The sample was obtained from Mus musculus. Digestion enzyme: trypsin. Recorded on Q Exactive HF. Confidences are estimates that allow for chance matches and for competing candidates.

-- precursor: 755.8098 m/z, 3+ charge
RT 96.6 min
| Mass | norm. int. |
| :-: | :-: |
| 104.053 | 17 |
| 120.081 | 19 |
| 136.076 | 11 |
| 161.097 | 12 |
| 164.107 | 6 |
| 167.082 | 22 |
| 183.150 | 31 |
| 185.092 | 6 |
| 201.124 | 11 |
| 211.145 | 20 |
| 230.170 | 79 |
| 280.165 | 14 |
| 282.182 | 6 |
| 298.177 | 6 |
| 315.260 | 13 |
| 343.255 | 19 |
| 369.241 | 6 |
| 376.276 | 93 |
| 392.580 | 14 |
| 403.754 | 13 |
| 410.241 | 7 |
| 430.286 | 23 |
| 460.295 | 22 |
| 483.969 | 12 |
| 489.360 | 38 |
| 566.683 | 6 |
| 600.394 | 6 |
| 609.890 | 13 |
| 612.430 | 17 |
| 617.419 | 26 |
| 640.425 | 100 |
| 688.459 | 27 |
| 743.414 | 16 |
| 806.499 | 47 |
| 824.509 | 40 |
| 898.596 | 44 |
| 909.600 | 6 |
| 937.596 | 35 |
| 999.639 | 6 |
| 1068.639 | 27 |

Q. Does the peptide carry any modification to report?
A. Yes: a TMT 6/10/11-plex tag on the N-terminus and a TMT 6/10/11-plex tag on K17.

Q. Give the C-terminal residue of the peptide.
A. K = lysine.

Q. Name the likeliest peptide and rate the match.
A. (tmt)-LSPLPSLMVVTPLAQIK(tmt)
Confidence: 0.99

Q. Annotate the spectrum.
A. {"104.053": "Imm-M", "167.082": "internal SP-H2O", "183.150": "internal PL-CO", "185.092": "internal SP", "201.124": "internal SL", "211.145": "internal PL", "230.170": "whole tag", "280.165": "internal SPL-H2O", "282.182": "internal PLA", "298.177": "internal SPL", "315.260": "a1", "343.255": "b1", "376.276": "y1", "410.241": "internal PLAQ", "430.286": "b2", "489.360": "y2", "600.394": "y3-NH3", "612.430": "a4", "617.419": "y3", "640.425": "b4", "688.459": "y4", "806.499": "b6-H2O", "824.509": "b6", "898.596": "y6", "909.600": "a7", "937.596": "b7", "999.639": "y7", "1068.639": "b8"}

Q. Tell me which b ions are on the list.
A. b1, b2, b4, b6, b7 and b8.